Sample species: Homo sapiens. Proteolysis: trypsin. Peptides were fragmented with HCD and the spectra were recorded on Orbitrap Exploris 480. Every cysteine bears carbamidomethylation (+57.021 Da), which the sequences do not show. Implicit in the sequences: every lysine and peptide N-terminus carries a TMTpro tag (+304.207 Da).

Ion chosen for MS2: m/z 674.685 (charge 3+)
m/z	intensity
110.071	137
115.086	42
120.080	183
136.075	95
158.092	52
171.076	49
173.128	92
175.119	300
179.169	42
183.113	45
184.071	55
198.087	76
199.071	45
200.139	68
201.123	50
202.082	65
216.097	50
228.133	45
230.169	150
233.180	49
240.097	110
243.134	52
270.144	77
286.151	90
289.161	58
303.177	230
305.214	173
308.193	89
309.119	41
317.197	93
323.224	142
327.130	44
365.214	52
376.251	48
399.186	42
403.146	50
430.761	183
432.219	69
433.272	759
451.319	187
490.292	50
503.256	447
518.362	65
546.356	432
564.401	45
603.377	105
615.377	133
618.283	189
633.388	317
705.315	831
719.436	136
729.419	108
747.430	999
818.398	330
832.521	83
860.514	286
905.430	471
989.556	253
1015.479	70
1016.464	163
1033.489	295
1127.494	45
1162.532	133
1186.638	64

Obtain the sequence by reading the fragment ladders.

The uncharged mass of the precursor at m/z 674.685 (3+) is 2021.033 Da.

y-ion ladder, read starting at the C-terminus, from H2O plus a proton (19.018):
y1 175.119: +156.101 = R
y2 303.177: +128.058 = Q
y3 432.219: +129.042 = E
y4 503.256: +71.037 = A
y5 618.283: +115.027 = D
y6 705.315: +87.032 = S
y7 818.398: +113.083 = L/I
y8 905.430: +87.032 = S
y9 1033.489: +128.059 = Q
y10 1162.532: +129.043 = a gap consistent with E
Going from the last y ion to the whole peptide (MH+): 859.51 = a gap, not read here

From a start of one proton (1.007), the b ions read from the N-terminal end:
b1 433.272: +432.265 = Q with the terminal +304.21
b2 546.356: +113.084 = L/I
b3 633.388: +87.032 = S
b4 747.430: +114.042 = N
b5 860.514: +113.084 = L/I
b6 989.556: +129.042 = a gap consistent with E

Combined: QLSNL<129.042>QSLSDAEQR. These steps give only the mass of each gap. Leu and Ile weigh the same, so both are written L.

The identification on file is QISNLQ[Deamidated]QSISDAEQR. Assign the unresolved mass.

Gap 129.042 -> Q[Deamidated] (129.043)
Its calculated mass is 2021.035 Da, and the precursor gives 2021.033.

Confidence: 0.99
Ions assigned:
* 175.119 = y1
* 303.177 = y2
* 432.219 = y3
* 503.256 = y4
* 618.283 = y5
* 705.315 = y6
* 818.398 = y7
* 905.430 = y8
* 1033.489 = y9
* 1162.532 = y10
* 433.272 = b1
* 546.356 = b2
* 633.388 = b3
* 747.430 = b4
* 860.514 = b5
* 989.556 = b6
* 158.092 = y1-NH3
* 286.151 = y2-NH3
* 1015.479 = y9-H2O
* 1016.464 = y9-NH3
* 615.377 = b3-H2O
* 729.419 = b4-H2O
* 1186.638 = b8-H2O
* 518.362 = a2
* 719.436 = a4
* 832.521 = a5
* 173.128 = internal IS-CO
* 183.113 = internal IS-H2O
* 184.071 = internal SN-H2O
* 198.087 = internal QS-H2O
* 200.139 = internal NL-CO
* 201.123 = internal IS
* 202.082 = internal SN
* 216.097 = internal QS
* 228.133 = internal NL
* 243.134 = internal LQ[Deamidated]
* 403.146 = internal SDAE
* 305.214 = tag ion